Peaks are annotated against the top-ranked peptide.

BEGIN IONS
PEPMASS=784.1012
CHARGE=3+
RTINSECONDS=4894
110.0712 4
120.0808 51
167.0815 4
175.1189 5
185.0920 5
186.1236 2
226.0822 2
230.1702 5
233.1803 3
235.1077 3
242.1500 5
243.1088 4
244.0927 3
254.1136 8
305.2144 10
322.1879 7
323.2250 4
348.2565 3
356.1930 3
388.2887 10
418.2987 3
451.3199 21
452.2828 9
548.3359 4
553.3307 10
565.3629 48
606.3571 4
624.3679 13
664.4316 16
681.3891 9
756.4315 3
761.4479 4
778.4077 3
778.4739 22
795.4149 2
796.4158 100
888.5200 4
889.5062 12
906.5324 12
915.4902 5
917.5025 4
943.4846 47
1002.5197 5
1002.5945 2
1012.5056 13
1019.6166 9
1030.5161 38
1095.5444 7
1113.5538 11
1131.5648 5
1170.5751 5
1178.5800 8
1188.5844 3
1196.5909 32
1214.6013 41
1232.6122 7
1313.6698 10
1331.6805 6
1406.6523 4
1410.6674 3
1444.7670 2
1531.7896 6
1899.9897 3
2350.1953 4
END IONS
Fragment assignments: 451.3199 y1 | 565.3629 y2 | 664.4316 y3 | 778.4739 y4 | 906.5324 y5 | 1019.6166 y6 | 452.2828 b1 | 553.3307 b2 | 624.3679 b3 | 681.3891 b4 | 796.4158 b5 | 943.4846 b6 | 1030.5161 b7 | 1131.5648 b8 | 1232.6122 b9 | 1331.6805 b10 | 1444.7670 b11 | 1899.9897 b15 | 548.3359 y2-NH3 | 761.4479 y4-NH3 | 889.5062 y5-NH3 | 1002.5945 y6-NH3 | 606.3571 b3-H2O | 778.4077 b5-H2O | 1012.5056 b7-H2O | 1113.5538 b8-H2O | 1214.6013 b9-H2O | 1313.6698 b10-H2O | 915.4902 a6 | 1002.5197 a7 | 235.1077 FS internal | 242.1500 IQ internal | 243.1088 QN internal | 244.0927 AGD internal | 356.1930 IQN internal | 120.0808 imm. F | 305.2144 cleaved tag
Possible peptides:
1. [TMTpro]-FTAGDFSTTVIQNVNK[TMTpro] (confident)
PTMs: a TMTpro tag on the N-terminus and a TMTpro tag on K16; Chemical formula: C93[13C]14H170N22[15N]4O32; Monoisotopic mass: 2349.2826 Da; Precursor mass error: -0.3 ppm; Intensity explained: 79%; Bond coverage: 15 of 15; Protein's organism: Rattus norvegicus; Precursor neutral mass: 2349.282 Da

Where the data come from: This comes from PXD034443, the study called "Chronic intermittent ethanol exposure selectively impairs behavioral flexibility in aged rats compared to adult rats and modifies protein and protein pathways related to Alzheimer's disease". The material is from Rattus norvegicus. Sample details: material: hippocampus; time: aged (70 weeks old at start); tmt mix: ethanol gavage and water gavage rats; fraction: 14. Proteins were proteolysed with trypsin. Instrument: Q Exactive HF.